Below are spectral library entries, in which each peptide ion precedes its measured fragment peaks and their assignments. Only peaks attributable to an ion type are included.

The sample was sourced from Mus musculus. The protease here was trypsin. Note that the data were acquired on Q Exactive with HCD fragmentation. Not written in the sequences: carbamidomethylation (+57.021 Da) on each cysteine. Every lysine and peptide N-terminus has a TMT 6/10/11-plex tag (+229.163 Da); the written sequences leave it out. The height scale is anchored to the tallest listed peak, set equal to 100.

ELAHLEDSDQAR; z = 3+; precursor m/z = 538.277
110.072 [100] imm H,
543.334 [79] b(3)+,
472.297 [36] b(2)+,
374.215 [22] y(3)+,
175.119 [20] y(1)+,
340.700 [19] b(4)++,
359.213 [18] b(1)+,
576.274 [18] y(5)+,
230.170 [12] whole tag,
820.343 [11] y(7)+,
680.394 [9] b(4)+,
691.301 [9] y(6)+,
515.340 [8] a(3)+,
933.427 [7] y(8)+,
158.093 [6] y(1)-NH3+,
652.398 [6] a(4)+,
444.302 [5] a(2)+,
331.218 [5] a(1)+,
322.187 [4] LAH internal,
802.333 [4] y(7)-H2O+,
215.139 [4] LE-CO internal,
246.156 [4] y(2)+,
356.205 [3] y(3)-H2O+,
251.151 [3] HL internal,
223.156 [2] HL-CO internal,
243.133 [2] LE internal
Confidence in the match: confident, 99%

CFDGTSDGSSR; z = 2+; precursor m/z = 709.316
406.205 [100] y(4)+,
652.297 [46] b(3)+,
230.170 [37] whole tag,
766.333 [36] y(8)+,
175.119 [30] y(1)+,
390.201 [27] b(1)+,
158.092 [20] y(1)-NH3+,
362.205 [18] a(1)+,
1012.425 [14] b(7)+,
388.194 [11] y(4)-H2O+,
245.125 [10] y(2)-NH3+,
537.269 [8] b(2)+,
810.366 [8] b(5)+
Confidence in the match: confident, 99%